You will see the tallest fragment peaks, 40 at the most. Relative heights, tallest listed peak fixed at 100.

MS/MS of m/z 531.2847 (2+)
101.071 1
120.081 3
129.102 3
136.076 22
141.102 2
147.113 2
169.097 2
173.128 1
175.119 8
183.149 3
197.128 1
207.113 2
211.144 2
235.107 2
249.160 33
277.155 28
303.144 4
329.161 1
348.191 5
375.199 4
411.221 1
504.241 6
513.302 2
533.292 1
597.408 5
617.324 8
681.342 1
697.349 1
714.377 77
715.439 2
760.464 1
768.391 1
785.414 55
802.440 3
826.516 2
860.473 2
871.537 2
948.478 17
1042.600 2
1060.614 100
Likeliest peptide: IYAPLEAER 99%
Molecular formula: C48H76N12O15 | Precursor mass error: -0.4 ppm | Cleavages seen: 7 of 8 | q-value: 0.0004 | Order taken from the database: A7-E8
Annotation: imm(Y) = 136.076, int AP-CO = 141.102, int AP = 169.097, y1 = 175.119, int PL-CO = 183.149, int YA-CO = 207.113, int PL = 211.144, int YA = 235.107, a2 = 249.160, b2 = 277.155, b3 = 348.191, y3 = 375.199, int APLE = 411.221, y4 = 504.241, y5 = 617.324, y6-NH3 = 697.349, y6 = 714.377, y7-NH3 = 768.391, y7 = 785.414, y8 = 948.478

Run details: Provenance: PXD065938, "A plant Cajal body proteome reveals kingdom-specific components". Sample species: Nicotiana benthamiana. Sample details: material: leaf nuclear fractions and isolated Cajal bodies; extract: fluorescence-activated sorted nuclei and particles, crosslink reversed; method: label-free, Orbitrap Exploris 480, top20 HCD; pooled peak list. Digestion enzyme: trypsin. The software merged each recognised isotope cluster into one peak at charge 1.